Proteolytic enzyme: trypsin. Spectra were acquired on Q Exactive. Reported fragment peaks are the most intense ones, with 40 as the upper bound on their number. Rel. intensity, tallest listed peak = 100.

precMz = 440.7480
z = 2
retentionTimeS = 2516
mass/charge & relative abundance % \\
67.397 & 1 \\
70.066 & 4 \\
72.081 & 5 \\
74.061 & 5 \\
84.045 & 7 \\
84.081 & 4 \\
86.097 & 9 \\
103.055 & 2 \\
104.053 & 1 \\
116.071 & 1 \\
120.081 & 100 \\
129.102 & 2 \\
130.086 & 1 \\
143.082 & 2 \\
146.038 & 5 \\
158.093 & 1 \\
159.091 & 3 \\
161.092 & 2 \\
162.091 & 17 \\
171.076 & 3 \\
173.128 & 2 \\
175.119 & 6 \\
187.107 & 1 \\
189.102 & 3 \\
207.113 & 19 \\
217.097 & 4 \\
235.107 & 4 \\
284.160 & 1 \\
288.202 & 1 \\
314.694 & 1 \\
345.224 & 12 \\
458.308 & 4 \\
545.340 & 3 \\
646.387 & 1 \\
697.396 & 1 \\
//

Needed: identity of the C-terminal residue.
Residue: arginine (R).

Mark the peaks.
y1 175.119, y2 288.202, y3 345.224, y4 458.308, y5 545.340, y6 646.387, b2 235.107, y1-NH3 158.093, y6-H2O^2+ 314.694, b2-H2O 217.097, a2 207.113, T immonium 74.061, L/I immonium 86.097, F immonium 120.081

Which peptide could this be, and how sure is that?
- FSTSIGLR: very strong, 99%

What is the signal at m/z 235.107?
The m/z 235.107 peak is b2, meaning the first 2 residues (FS), charge 1+.

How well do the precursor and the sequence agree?
Theoretical m/z 440.7480; mass error 0.0 ppm.